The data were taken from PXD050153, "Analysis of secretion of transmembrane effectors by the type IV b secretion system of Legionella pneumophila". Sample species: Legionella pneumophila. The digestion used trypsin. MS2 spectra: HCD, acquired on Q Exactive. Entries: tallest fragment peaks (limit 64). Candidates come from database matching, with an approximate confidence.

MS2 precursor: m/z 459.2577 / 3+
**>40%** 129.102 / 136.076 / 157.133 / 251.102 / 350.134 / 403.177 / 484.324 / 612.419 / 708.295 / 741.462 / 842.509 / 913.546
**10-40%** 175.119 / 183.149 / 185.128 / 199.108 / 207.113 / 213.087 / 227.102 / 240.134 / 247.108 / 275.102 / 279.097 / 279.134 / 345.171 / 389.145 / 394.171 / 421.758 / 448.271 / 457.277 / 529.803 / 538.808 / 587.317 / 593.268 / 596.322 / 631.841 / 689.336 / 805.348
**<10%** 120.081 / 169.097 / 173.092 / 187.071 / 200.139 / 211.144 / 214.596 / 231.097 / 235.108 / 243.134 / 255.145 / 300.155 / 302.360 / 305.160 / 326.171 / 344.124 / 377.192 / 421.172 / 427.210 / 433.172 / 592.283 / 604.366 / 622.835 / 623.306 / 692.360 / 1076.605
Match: LADYATEKPLVR
Conf.: 99%
PTMs: none
Calculated mass: 1374.7507 Da
Precursor error: +0.4 ppm
Bond coverage: 9 of 11
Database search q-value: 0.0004
Precursor neutral mass: 1374.751 Da
Matched peaks: {"immonium Y": 136.076, "a2": 157.133, "internal-AT": 173.092, "y1": 175.119, "internal-PL-CO": 183.149, "b2": 185.128, "internal-AD": 187.071, "internal-YA-CO": 207.113, "internal-PL": 211.144, "internal-TE-H2O": 213.087, "internal-TE": 231.097, "internal-YA": 235.108, "internal-DY-CO": 251.102, "internal-DY": 279.097, "b3": 300.155, "internal-ADY": 350.134, "internal-ADYA": 421.172, "y7^2": 421.758, "y8-H2O^2": 448.271, "y8^2": 457.277, "y4": 484.324, "y9-H2O^2": 529.803, "y9^2": 538.808, "y10-H2O^2": 587.317, "y10^2": 596.322, "y5": 612.419, "y11-H2O^2": 622.835, "y11^2": 631.841, "y6": 741.462, "y7": 842.509, "y8": 913.546, "y9": 1076.605}